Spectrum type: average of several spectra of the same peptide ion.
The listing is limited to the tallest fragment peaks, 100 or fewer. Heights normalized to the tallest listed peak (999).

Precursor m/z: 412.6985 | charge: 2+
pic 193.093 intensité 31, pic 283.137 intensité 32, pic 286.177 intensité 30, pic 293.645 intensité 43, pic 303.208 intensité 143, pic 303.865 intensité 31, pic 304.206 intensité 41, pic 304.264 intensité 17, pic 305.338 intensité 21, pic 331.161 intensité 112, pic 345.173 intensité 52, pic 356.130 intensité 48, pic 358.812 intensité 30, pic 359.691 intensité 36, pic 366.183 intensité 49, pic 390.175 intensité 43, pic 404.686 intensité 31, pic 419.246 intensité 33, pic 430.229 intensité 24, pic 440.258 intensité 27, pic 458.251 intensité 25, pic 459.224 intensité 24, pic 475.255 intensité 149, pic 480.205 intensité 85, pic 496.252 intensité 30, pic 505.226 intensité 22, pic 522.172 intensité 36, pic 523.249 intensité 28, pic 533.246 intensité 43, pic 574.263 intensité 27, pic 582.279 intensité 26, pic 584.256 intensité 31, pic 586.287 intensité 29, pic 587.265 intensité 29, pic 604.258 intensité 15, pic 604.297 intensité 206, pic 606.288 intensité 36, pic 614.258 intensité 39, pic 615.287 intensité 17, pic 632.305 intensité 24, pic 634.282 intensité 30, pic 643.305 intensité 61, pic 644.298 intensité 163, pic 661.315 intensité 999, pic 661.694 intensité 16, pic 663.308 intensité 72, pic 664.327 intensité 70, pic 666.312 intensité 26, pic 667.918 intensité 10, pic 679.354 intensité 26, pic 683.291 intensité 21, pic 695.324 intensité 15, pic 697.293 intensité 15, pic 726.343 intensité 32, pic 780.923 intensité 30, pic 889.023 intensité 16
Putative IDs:
#1 YGEGDKR: 0.98
Modified residues: none | Formula: C34H53N11O13 | Bond coverage: 4 of 6 | Stretches of unproven order: G4-D5, K6-R7
Interpreted peaks:
193.09	a2
293.65	y5-H2O++
303.21	y2
304.21	y2 13C
331.16	y6++
475.26	y4
522.17	b5
586.29	y5-H2O
587.27	y5-NH3
604.30	y5
643.31	y6-H2O
644.30	y6-NH3
661.32	y6

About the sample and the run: Source species: Zea mays. The method of fragmentation was CID.